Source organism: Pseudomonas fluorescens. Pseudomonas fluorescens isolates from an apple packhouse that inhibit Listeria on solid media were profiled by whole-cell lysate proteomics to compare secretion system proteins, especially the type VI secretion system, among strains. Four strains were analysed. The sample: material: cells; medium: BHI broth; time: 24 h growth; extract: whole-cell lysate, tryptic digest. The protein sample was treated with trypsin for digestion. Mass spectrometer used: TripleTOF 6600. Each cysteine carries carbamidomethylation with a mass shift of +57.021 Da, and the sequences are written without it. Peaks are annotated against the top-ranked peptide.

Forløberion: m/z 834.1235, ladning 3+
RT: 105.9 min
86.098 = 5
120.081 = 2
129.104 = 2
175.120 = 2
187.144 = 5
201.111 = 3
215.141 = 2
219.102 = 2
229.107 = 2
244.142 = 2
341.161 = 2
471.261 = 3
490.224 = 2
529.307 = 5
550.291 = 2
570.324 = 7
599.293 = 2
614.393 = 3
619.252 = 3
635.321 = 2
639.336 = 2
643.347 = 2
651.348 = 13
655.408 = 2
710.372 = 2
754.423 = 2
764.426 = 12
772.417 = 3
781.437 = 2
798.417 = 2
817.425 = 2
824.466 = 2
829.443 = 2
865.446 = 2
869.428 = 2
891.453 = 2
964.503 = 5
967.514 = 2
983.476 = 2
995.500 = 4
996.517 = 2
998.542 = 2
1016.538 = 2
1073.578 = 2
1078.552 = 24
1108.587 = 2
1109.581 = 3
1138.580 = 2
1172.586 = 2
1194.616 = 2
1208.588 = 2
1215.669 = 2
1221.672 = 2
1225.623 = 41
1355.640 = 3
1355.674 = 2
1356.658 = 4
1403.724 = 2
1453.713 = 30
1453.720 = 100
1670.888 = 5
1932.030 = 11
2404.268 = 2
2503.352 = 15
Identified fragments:
imm. L/I	86.098
y1-H2O+	129.104
b4+	471.261
y4+	529.307
b5+	570.324
y5+	643.347
y7-NH3+	891.453
y8+	995.500
y9+	1108.587
y10+	1221.672
y12-H2O+	1403.724
Suggested sequence: LNKDVPIADIEALISQHNPWVK, very likely
Theoretical neutral mass: 2499.3486 Da; Precursor mass error: +0.0 ppm; Share of listed intensity explained: 9%; Bonds covered: 7 of 21; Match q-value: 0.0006; Protein match: Aspartate-semialdehyde dehydrogenase (asd, A0A5E6MKE8); Residues: 283-304; Species: Pseudomonas fluorescens; Measured neutral mass: 2499.349 Da; Order not shown by the fragments: L1-D4, P6-A12, S15-H17, P19-K22